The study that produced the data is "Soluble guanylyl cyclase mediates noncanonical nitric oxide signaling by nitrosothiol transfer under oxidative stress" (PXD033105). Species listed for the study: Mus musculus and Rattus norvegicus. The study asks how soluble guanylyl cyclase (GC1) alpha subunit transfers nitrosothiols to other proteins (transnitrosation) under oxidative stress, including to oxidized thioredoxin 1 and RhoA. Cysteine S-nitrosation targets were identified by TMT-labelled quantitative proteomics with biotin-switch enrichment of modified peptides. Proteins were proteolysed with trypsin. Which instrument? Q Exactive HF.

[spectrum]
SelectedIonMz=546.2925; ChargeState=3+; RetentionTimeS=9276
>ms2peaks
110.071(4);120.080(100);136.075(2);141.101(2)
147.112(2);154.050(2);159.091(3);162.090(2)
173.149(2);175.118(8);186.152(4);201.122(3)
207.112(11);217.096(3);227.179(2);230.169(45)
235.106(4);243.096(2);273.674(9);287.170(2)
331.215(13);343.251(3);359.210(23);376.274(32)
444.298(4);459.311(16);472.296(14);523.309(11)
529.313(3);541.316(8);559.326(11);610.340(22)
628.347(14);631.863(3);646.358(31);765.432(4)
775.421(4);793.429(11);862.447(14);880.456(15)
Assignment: [TMT6plex]-ELSSFSFSM[Oxidation]K[TMT6plex] (firm, 99%)
Mods: a TMT 6/10/11-plex tag on the N-terminus, oxidation on M9 and a TMT 6/10/11-plex tag on K10 | Elemental formula: C68[13C]8H119N13[15N]2O22S | Precursor mass error: -1.7 ppm
Annotation: imm(F) (120.080) | LS internal (201.122) | SF-CO internal (207.112) | SF-H2O internal (217.096) | tag ion (230.169) | SF internal (235.106) | a1 (331.215) | b1 (359.210) | y1 (376.274) | a2 (444.298) | y2-CH4SO (459.311) | b2 (472.296) | y2 (523.309) | b3-H2O (541.316) | b3 (559.326) | y3 (610.340) | b4-H2O (628.347) | b4 (646.358) | a5 (765.432) | b5-H2O (775.421) | b5 (793.429) | b6-H2O (862.447) | b6 (880.456)